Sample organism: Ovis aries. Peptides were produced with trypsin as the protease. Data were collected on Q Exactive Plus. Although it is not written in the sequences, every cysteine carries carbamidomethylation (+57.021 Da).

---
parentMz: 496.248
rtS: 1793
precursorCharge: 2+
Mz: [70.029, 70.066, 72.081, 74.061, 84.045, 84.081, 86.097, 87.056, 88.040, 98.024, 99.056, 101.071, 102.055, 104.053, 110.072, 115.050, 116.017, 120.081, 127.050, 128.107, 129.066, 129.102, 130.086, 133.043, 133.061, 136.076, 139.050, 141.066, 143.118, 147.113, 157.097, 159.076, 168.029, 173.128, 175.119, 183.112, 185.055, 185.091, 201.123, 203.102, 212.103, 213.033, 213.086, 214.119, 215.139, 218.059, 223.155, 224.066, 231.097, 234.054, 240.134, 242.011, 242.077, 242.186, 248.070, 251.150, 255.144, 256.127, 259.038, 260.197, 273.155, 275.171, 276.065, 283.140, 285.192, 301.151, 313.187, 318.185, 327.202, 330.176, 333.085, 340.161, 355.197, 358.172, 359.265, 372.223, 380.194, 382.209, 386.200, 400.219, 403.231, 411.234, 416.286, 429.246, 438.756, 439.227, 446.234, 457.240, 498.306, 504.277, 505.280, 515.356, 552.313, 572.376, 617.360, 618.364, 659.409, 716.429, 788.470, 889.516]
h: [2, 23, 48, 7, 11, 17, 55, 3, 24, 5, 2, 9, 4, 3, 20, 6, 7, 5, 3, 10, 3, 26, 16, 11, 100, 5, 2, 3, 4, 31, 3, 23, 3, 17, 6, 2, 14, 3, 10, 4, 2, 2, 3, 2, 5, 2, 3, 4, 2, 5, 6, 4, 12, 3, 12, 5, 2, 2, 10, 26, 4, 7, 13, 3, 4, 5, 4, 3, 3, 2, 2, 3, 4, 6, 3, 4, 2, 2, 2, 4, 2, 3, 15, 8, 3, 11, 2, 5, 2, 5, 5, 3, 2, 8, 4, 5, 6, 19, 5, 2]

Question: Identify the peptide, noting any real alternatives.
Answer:
1. DCGSGVGVIK (high)

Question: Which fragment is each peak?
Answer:
- imm. L/I, 86.097
- imm. V, 72.081
- y1, 147.113
- y2, 260.197
- y1-H2O, 129.102
- a1, 88.040
- y8, 716.429
- imm. K-NH3, 84.081
- y1-NH3, 130.086
- y4, 416.286
- b2, 276.065
- a2, 248.070
- imm. C(cam), 133.043
- y6, 572.376
- y7, 659.409
- int. GSGV, 301.151
- int. GVGV, 313.187
- y2-H2O, 242.186
- y5, 515.356
- y3, 359.265
- b3, 333.085
- int. GVG, 214.119

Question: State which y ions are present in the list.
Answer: y1, y2, y3, y4, y5, y6, y7 and y8.

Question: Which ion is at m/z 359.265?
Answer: At m/z 359.265 the ion is y3, which denotes the last 3 residues (VIK), charge 1+.